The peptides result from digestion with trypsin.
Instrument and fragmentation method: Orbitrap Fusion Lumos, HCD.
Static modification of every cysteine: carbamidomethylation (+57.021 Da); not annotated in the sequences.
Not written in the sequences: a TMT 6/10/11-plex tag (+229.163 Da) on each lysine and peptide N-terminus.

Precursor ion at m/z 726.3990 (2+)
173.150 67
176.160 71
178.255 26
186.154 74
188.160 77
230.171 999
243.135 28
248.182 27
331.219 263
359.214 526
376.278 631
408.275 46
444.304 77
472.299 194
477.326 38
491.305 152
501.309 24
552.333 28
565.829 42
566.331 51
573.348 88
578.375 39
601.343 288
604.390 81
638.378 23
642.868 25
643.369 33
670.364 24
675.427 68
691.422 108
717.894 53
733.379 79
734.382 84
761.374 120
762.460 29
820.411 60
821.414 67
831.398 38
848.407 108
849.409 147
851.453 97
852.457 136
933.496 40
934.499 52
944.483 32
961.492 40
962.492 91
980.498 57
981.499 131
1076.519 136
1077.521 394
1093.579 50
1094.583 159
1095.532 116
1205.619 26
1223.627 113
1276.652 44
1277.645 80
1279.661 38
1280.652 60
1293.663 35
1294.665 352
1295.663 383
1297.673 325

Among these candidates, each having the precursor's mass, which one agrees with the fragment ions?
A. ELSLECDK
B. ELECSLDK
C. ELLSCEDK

B (ELECSLDK). How many b and y ions match? 8 for A, 14 for B and 8 for C.

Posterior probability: 99%
Marked peaks: whole tag at 230.171; a1 at 331.219; b1 at 359.214; y1 at 376.278; a2 at 444.304; b2 at 472.299; y2 at 491.305; a3 at 573.348; b3 at 601.343; y3 at 604.390; y4 at 691.422; a4 at 733.379; b4 at 761.374; a5 at 820.411; b5 at 848.407; y5 at 851.453; a6 at 933.496; b6 at 961.492; y6-H2O at 962.492; y6 at 980.498; b7 at 1076.519; y7 at 1093.579